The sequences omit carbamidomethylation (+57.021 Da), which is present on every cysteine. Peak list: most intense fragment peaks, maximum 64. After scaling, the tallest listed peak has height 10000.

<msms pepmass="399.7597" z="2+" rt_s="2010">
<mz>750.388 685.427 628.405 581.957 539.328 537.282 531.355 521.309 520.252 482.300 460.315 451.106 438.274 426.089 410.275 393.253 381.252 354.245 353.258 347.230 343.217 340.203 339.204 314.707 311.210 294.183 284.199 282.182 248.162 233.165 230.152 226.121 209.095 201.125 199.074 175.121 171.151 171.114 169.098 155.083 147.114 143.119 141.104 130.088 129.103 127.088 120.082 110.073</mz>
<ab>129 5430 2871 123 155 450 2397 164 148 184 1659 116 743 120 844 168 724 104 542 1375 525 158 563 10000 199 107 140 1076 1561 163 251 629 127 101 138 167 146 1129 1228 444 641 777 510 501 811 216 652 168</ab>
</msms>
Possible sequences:
* LGPALVTK	99%
Modified residues: none | Molecular formula: C37H67N9O10 | Theoretical neutral mass: 797.5011 Da | Precursor mass error: +4.7 ppm | Intensity explained: 86% | Residues whose order the peaks leave open: none
Explained peaks: [(127.09, "internal-GP-CO"), (129.10, "y(1)-H2O"), (130.09, "y(1)-NH3"), (141.10, "internal-PA-CO"), (143.12, "a(2)"), (147.11, "y(1)"), (155.08, "internal-GP"), (169.10, "internal-PA"), (171.11, "b(2)"), (201.13, "internal-VT"), (226.12, "internal-GPA"), (230.15, "y(2)-H2O"), (248.16, "y(2)"), (282.18, "internal-PAL"), (284.20, "internal-ALV"), (311.21, "a(4)"), (314.71, "y(6)++"), (339.20, "b(4)"), (343.22, "y(7)++"), (347.23, "y(3)"), (381.25, "internal-PALV"), (460.32, "y(4)"), (482.30, "internal-PALVT"), (531.36, "y(5)"), (628.41, "y(6)"), (685.43, "y(7)")]

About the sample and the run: Species sampled: Homo sapiens. Fragmented using HCD.